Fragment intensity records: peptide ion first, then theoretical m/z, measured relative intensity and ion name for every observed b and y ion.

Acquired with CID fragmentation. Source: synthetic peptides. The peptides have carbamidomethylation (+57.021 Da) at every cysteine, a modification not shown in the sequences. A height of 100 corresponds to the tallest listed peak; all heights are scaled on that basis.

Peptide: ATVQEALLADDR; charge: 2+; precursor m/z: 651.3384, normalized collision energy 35
290.1459 | 30 "y2"
351.6927 | 3 "y6^2"
400.2191 | 10 "b4"
405.1729 | 50 "y3"
451.7325 | 3 "y8^2"
476.2100 | 100 "y4"
515.7618 | 23 "y9^2"
529.2617 | 27 "b5"
565.2960 | 37 "y10^2"
589.2940 | 73 "y5"
600.2988 | 17 "b6"
615.8199 | 57 "y11^2"
702.3781 | 43 "y6"
713.3828 | 27 "b7"
773.4152 | 43 "y7"
826.4669 | 47 "b8"
897.5040 | 23 "b9"
902.4578 | 40 "y8"
1012.5309 | 13 "b10"
1030.5164 | 27 "y9"
1129.5848 | 7 "y10"

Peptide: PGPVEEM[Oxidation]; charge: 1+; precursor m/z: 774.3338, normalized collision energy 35
252.1343 | 3 "b3"
295.0958 | 2 "y2"
351.2027 | 38 "b4"
424.1384 | 3 "y3"
480.2453 | 53 "b5"
523.2068 | 2 "y4"
609.2878 | 100 "b6"
620.2596 | 80 "y5"
677.2811 | 20 "y6"

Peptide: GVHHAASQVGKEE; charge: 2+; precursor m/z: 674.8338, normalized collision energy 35
277.1030 | 2 "y2"
294.1561 | 14 "b3"
394.6935 | 4 "b8^2"
405.1980 | 5 "y3"
431.2150 | 8 "b4"
444.2278 | 5 "b9^2"
459.7300 | 2 "y9^2"
462.2195 | 23 "y4"
472.7385 | 8 "b10^2"
502.2521 | 16 "b5"
528.2595 | 16 "y10^2"
536.7859 | 25 "b11^2"
561.2878 | 16 "y5"
573.2892 | 14 "b6"
596.7889 | 51 "y11^2"
601.3073 | 100 "b12^2"
646.3231 | 3 "y12^2"
660.3212 | 4 "b7"
689.3464 | 1 "y6"
776.3785 | 12 "y7"
788.3798 | 15 "b8"
847.4156 | 19 "y8"
887.4482 | 48 "b9"
918.4527 | 33 "y9"
944.4697 | 20 "b10"
1055.5116 | 31 "y10"
1072.5647 | 8 "b11"

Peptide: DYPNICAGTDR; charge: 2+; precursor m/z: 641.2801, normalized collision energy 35
279.0975 | 1 "b2"
448.2150 | 3 "y4"
502.2349 | 100 "y9^2"
519.2521 | 3 "y5"
583.7666 | 2 "y10^2"
603.2773 | 5 "b5"
679.2828 | 11 "y6"
763.3079 | 1 "b6"
792.3669 | 2 "y7"
834.3451 | 1 "b7"
906.4098 | 2 "y8"
1003.4626 | 9 "y9"

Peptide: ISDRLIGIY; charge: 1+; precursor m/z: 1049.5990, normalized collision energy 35
472.2514 | 15 "b4"
578.3548 | 1 "y5"
585.3355 | 5 "b5"
698.4196 | 8 "b6"
734.4559 | 100 "y6"
755.4410 | 22 "b7"
849.4828 | 7 "y7"
868.5251 | 60 "b8"
936.5149 | 3 "y8"

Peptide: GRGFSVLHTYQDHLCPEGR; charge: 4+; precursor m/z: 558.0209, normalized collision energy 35
175.1190 | 2 "y1"
214.1299 | 2 "b2"
229.6215 | 3 "y4^2"
232.1404 | 33 "y2"
253.1295 | 1 "b5^2"
271.1513 | 2 "b3"
290.1413 | 3 "y7^3"
309.6368 | 6 "y5^2"
328.4836 | 3 "y8^3"
359.2057 | 3 "b7^2"
361.1830 | 3 "y3"
366.1789 | 11 "y6^2"
371.1698 | 3 "y9^3"
373.5296 | 2 "b10^3"
416.2158 | 2 "b11^3"
418.2197 | 2 "b4"
425.5243 | 3 "y10^3"
427.7352 | 32 "b8^2"
434.7083 | 16 "y7^2"
458.2358 | 100 "y4"
459.2068 | 24 "y11^3"
478.2591 | 19 "b9^2"
492.2218 | 9 "y8^2"
500.2444 | 41 "b13^3"
505.2518 | 62 "b5"
537.9391 | 28 "b14^3"
542.5878 | 16 "y13^3"
575.6106 | 1 "y14^3"
591.2826 | 48 "b15^3"
604.3202 | 37 "b6"
618.2664 | 71 "y5"
623.8200 | 7 "b11^2"
637.7828 | 34 "y10^2"
653.6441 | 3 "y16^3"
666.6478 | 33 "b17^3"
672.6512 | 32 "y17^3"
681.3335 | 43 "b12^2"
685.6549 | 4 "b18^3"
688.3066 | 89 "y11^2"
717.4042 | 60 "b7"
724.6849 | 4 "y18^3"
731.3505 | 25 "y6"
749.8629 | 55 "b13^2"
756.8361 | 45 "y12^2"
806.4050 | 7 "b14^2"
813.3781 | 5 "y13^2"
854.4631 | 4 "b8"
868.4094 | 6 "y7"
886.4203 | 7 "b15^2"
983.4363 | 3 "y8"
1361.6597 | 1 "b12"

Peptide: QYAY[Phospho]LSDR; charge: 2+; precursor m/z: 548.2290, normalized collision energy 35
175.1190 | 4 "y1"
290.1459 | 7 "y2"
292.1292 | 4 "b2"
363.1663 | 2 "b3"
377.1779 | 33 "y3"
402.6680 | 100 "y6^2"
484.1997 | 12 "y7^2"
490.2620 | 68 "y4"
733.2916 | 25 "y5"
804.3287 | 16 "y6"
921.3390 | 2 "b7"
967.3921 | 1 "y7"

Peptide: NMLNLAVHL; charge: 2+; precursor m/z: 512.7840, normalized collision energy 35
246.0907 | 33 "b2"
269.1608 | 19 "y2"
359.1747 | 37 "b3"
368.2292 | 11 "y3"
390.2423 | 2 "y7^2"
439.2664 | 38 "y4"
447.2367 | 40 "b8^2"
455.7626 | 19 "y8^2"
473.2177 | 8 "b4"
552.3504 | 17 "y5"
586.3018 | 15 "b5"
657.3389 | 5 "b6"
666.3933 | 63 "y6"
756.4073 | 8 "b7"
779.4774 | 100 "y7"
893.4662 | 4 "b8"

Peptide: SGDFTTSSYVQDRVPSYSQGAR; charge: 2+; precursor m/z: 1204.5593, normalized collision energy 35
518.2681 | 1 "y5"
681.3315 | 1 "y6"
731.8735 | 1 "y13^2"
813.4052 | 2 "y14^2"
856.9212 | 2 "y15^2"
865.4163 | 19 "y8"
900.4372 | 2 "y16^2"
946.3788 | 2 "b9"
950.9610 | 2 "y17^2"
964.4847 | 16 "y9"
1001.4849 | 3 "y18^2"
1045.4473 | 2 "b10"
1053.4741 | 4 "b19^2"
1075.0190 | 100 "y19^2"
1120.5858 | 26 "y10"
1132.5326 | 6 "y20^2"
1161.0433 | 2 "y21^2"
1173.5059 | 4 "b11"
1288.5328 | 4 "b12"
1444.6339 | 4 "b13"
1543.7023 | 5 "b14"
1890.8505 | 1 "b17"

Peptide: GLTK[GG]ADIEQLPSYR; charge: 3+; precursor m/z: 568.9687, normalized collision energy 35
261.6372 | 18 "y4^2"
272.1605 | 2 "b3"
318.1792 | 3 "y5^2"
338.1823 | 1 "y2"
382.2085 | 5 "y6^2"
425.2143 | 4 "y3"
446.7298 | 4 "y7^2"
471.7482 | 3 "b8^2"
503.2718 | 4 "y8^2"
514.2984 | 4 "b4"
522.2671 | 100 "y4"
535.7775 | 14 "b9^2"
560.7853 | 5 "y9^2"
585.3355 | 5 "b5"
592.3195 | 27 "b10^2"
596.3038 | 6 "y10^2"
635.3511 | 13 "y5"
640.8459 | 1 "b11^2"
700.3624 | 2 "b6"
717.3728 | 8 "y11^2"
763.4097 | 8 "y6"
767.8966 | 25 "y12^2"
813.4465 | 3 "b7"
892.4523 | 1 "y7"
942.4891 | 2 "b8"
1070.5476 | 3 "b9"
1183.6317 | 3 "b10"

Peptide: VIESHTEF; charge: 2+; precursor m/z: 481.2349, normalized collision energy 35
166.0863 | 21 "y1"
213.1598 | 32 "b2"
267.1214 | 7 "y4^2"
295.1288 | 1 "y2"
334.1741 | 1 "b6^2"
342.2024 | 6 "b3"
375.1587 | 1 "y6^2"
396.1765 | 2 "y3"
398.6954 | 20 "b7^2"
429.2344 | 2 "b4"
431.7007 | 5 "y7^2"
533.2354 | 2 "y4"
566.2933 | 2 "b5"
620.2675 | 13 "y5"
667.3409 | 3 "b6"
749.3101 | 100 "y6"
796.3835 | 44 "b7"
862.3941 | 5 "y7"

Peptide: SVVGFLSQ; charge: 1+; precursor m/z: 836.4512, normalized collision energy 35
343.1976 | 2 "b4"
347.1925 | 9 "y3"
490.2660 | 24 "b5"
494.2609 | 10 "y4"
551.2824 | 27 "y5"
603.3501 | 63 "b6"
650.3508 | 100 "y6"
690.3821 | 51 "b7"

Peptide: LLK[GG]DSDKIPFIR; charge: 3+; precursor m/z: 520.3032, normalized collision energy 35
175.1190 | 1 "y1"
227.1754 | 9 "b2"
266.6657 | 18 "y4^2"
288.2030 | 2 "y2"
323.2078 | 2 "y5^2"
387.2552 | 3 "y6^2"
435.2714 | 6 "y3"
444.7687 | 3 "y7^2"
457.7507 | 18 "b7^2"
469.3133 | 5 "b3"
488.2847 | 14 "y8^2"
532.3242 | 100 "y4"
545.7982 | 4 "y9^2"
562.8192 | 3 "b9^2"
584.3402 | 5 "b4"
645.4083 | 4 "y5"
666.8671 | 83 "y10^2"
692.8954 | 1 "b11^2"
723.4092 | 14 "y11^2"
773.5032 | 2 "y6"
786.3992 | 4 "b6"
914.4942 | 12 "b7"
1027.5782 | 4 "b8"